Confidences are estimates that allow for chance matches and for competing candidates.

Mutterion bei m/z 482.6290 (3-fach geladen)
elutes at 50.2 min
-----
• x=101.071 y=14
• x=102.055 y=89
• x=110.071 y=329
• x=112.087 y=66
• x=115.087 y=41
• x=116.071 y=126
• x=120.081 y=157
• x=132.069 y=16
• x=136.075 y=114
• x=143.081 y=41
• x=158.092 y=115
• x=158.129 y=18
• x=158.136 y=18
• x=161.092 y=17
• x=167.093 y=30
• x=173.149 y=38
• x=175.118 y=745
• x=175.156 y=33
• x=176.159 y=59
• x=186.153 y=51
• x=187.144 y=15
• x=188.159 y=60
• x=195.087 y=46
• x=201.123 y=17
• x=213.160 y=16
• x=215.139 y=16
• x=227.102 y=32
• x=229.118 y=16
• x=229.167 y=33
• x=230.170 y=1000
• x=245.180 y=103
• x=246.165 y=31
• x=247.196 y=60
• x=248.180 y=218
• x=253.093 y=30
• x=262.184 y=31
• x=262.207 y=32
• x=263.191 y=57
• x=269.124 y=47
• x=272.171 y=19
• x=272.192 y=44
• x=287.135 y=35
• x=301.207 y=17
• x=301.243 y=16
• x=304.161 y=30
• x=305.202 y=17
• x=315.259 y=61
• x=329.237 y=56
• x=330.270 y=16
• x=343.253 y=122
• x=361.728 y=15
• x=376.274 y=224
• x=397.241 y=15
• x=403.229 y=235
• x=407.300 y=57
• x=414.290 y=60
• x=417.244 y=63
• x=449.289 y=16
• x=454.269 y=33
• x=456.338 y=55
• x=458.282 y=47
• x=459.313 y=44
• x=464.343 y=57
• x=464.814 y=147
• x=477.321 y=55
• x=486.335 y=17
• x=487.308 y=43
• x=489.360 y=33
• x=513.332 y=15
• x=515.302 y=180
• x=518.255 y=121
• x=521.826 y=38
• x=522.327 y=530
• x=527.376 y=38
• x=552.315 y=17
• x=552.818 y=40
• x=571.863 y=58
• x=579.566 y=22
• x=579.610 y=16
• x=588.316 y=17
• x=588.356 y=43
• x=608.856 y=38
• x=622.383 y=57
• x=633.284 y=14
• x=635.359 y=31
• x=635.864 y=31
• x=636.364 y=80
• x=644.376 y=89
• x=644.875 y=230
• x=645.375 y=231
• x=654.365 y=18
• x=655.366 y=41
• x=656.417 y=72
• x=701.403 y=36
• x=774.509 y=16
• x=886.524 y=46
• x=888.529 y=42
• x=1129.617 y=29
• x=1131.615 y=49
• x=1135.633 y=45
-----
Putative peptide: [TMT6plex]-LIK[TMT6plex]DDVER
P(correct): 99%
Formula: C58[13C]8H114N14[15N]2O19 | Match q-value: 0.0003 | Organism: Mus musculus | Order not fixed by the main ion series: none
Fragment ions: {"immonium E": 102.055, "immonium R-17": 112.087, "y1-17": 158.092, "y1": 175.118, "intact tag": 230.170, "y2-17": 287.135, "y2": 304.161, "a1": 315.259, "b1": 343.253, "y3": 403.229, "b3^2+": 407.300, "b2": 456.338, "b4^2+": 464.814, "y4": 518.255, "b5^2+": 522.327, "y7^2+": 552.315, "b6^2+": 571.863, "internal-K[TMT6plex]DD": 588.316, "y5": 633.284, "internal-IK[TMT6plex]DD": 701.403}

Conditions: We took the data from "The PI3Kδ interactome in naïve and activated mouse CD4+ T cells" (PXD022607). Source organism: Mus musculus. Conditions of this sample: material: CD4+ T cell blasts; extract: streptavidin affinity purification; mixed: p110δ-AviTag vs control pull-down, unstimulated vs TCR-stimulated. The digest was prepared with trypsin. Which instrument and fragmentation? Q Exactive Plus and HCD.